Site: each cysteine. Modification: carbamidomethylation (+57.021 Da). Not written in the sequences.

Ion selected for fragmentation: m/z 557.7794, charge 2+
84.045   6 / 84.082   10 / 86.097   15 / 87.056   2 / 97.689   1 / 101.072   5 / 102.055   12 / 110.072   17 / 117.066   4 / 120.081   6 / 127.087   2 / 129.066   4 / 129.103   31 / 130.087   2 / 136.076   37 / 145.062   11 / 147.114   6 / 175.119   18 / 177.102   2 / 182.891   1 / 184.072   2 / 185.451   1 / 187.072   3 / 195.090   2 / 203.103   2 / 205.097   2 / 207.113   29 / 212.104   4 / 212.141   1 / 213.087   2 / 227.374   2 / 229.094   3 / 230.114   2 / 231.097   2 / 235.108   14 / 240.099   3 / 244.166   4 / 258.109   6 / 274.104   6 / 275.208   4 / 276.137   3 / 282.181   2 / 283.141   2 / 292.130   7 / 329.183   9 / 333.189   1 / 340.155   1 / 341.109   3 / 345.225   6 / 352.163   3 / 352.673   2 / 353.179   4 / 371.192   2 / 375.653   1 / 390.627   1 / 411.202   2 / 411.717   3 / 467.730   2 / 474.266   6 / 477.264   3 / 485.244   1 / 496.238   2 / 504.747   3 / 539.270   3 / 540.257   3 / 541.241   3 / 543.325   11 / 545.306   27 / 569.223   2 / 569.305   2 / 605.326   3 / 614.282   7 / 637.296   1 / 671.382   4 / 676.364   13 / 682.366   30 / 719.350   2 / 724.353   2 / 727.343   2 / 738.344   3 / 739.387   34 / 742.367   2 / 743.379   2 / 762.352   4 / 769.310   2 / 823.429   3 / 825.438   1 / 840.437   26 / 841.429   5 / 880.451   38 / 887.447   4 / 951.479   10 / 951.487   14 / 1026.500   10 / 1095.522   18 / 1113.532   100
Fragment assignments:
147.11,y1
275.21,y2
477.26,y4
605.33,y5
676.36,y6
823.43,y7
880.45,y8
951.49,y9
235.11,b2
292.13,b3
129.10,y1-H2O
130.09,y1-NH3
467.73,y9-NH3++
207.11,a2
276.14,internal AGF
84.05,Q-NH3 immonium
84.08,K-NH3 immonium
101.07,Q immonium
120.08,F immonium
136.08,Y immonium
Top hit: YAGFAQSDKK
Assignment confidence: very high
Next best: none
Calculated mass: 1113.5455 Da; Error: -1.1 ppm; Intensity explained: 32%; Bonds covered: 8 of 9; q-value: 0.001; Measured neutral mass: 1113.544 Da; Order taken from the database: S7-D8

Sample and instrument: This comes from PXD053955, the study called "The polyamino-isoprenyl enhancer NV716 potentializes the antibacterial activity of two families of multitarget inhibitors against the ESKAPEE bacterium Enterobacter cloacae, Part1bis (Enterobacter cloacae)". Sample origin: Enterobacter cloacae. The sample: strain: ATCC 23355; material: cell lysate; extract: streptavidin enrichment of click-labelled proteins. The digesting enzyme was trypsin. MS used: Q Exactive Plus. Multiply charged fragments may be listed at their singly charged m/z, since the data were charge-deconvoluted.